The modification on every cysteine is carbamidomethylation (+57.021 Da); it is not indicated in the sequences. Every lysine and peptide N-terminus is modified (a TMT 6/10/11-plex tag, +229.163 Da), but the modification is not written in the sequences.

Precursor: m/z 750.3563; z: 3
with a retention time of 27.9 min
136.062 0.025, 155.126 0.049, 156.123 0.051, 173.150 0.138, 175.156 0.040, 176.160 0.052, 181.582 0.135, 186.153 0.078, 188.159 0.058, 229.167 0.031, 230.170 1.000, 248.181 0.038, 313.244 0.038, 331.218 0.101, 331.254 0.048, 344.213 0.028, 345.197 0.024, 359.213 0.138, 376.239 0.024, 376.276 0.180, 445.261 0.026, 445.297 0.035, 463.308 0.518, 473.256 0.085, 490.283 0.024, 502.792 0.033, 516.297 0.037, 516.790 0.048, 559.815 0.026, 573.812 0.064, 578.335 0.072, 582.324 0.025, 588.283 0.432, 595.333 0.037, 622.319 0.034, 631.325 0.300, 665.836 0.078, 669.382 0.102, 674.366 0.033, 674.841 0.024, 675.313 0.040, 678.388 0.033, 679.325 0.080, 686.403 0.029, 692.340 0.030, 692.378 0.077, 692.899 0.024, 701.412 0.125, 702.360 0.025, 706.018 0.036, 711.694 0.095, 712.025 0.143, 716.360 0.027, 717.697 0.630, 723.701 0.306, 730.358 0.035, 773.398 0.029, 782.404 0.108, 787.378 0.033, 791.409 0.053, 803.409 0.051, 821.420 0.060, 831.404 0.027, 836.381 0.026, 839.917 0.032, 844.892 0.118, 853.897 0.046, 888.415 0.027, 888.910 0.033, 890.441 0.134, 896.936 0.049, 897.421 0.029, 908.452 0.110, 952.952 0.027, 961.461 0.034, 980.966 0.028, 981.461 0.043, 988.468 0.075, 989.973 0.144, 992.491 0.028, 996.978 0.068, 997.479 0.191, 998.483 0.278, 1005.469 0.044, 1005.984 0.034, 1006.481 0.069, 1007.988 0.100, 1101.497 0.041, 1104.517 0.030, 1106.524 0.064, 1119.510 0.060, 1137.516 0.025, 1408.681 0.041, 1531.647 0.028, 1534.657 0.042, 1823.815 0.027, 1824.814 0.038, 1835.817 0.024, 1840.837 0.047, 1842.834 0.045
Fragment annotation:
- whole tag, 230.17
- prec-H3PO4^3, 717.70
- y2, 463.31
- b3, 588.28
- b7^2, 631.33
- y1, 376.28
- b1, 359.21
- y6-H3PO4, 890.44
- b11-H3PO4^2, 844.89
- y10-H3PO4^2, 782.40
- a1, 331.22
- b2, 473.26
- b8-H3PO4^2, 665.84
- y4, 692.38
- y3, 578.34
- b6^2, 573.81
- y8-H3PO4, 1119.51
- y5, 821.42
- y5-H2O, 803.41
- y12-H3PO4^2, 896.94
- b5^2, 516.79
- y7-H3PO4, 1005.47
- b4, 675.31
- y2-H2O, 445.30
- b9-H3PO4^2, 730.36
- b7-H2O^2, 622.32
- y11^2, 888.91
- y4-H2O, 674.37
- b10-H3PO4^2, 787.38
- y11-H3PO4^2, 839.92
- b12-H3PO4^2, 888.42
- a2, 445.26
Candidate: ENDSKNDS[Phospho]ENDSK (prob. 0.99)
Mods: phosphorylation on S8 | Monoisotopic mass: 2248.0465 Da | Cleavages seen: 12 of 12 | Order taken from the database: none

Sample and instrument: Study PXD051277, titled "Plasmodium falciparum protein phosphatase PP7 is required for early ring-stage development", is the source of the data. Sample organism: Plasmodium falciparum 3D7. Recorded for this sample: strain: 3D7 DiCre PP7-HA:loxP; material: schizonts (saponin-lysed parasite pellet); medium: RPMI 1640 with Albumax II in human erythrocytes; extract: SMOAC phosphopeptide enrichment, basic reversed-phase fractionation; tmt channels: vehicle (DMSO) vs rapamycin-induced PP7 disruption, 5 each; fraction: fraction 4. enzyme=trypsin. Instrument: Orbitrap Eclipse (fragmentation by HCD).